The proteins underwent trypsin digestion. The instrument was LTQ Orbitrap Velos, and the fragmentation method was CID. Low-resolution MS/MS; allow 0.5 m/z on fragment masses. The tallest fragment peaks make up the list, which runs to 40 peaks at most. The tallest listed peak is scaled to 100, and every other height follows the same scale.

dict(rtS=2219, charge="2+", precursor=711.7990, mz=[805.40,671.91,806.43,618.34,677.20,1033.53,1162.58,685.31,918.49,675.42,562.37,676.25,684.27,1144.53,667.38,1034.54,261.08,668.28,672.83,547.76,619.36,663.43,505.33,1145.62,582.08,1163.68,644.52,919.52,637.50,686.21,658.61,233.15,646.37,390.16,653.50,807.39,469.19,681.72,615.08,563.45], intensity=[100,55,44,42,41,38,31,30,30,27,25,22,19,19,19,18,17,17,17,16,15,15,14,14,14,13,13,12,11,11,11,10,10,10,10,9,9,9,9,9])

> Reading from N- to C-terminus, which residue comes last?
Lysine, K.

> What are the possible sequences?
MEEDIY[Phospho]TNLSK (99%)

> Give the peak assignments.
562.37 (y5); 805.40 (y6 +Y[Phospho]); 918.49 (y7 +I); 1033.53 (y8 +D); 1162.58 (y9 +E); 582.08 (y9++); 646.37 (y10++ +E); 261.08 (b2 +ME); 390.16 (b3 +E); 505.33 (b4 +D); 618.34 (b5 +I); 1144.53 (y9-H2O); 637.50 (y10-H2O++); 233.15 (a2); 563.45 (y5 M+1); 619.36 (b5 M+1); 806.43 (y6 M+1); 919.52 (y7 M+1); 1034.54 (y8 M+1); 1145.62 (y9-H2O M+1); 1163.68 (y9 M+1)

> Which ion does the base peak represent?
mz=805.40; ion=y6; description=the last 6 residues (YTNLSK), charge 1+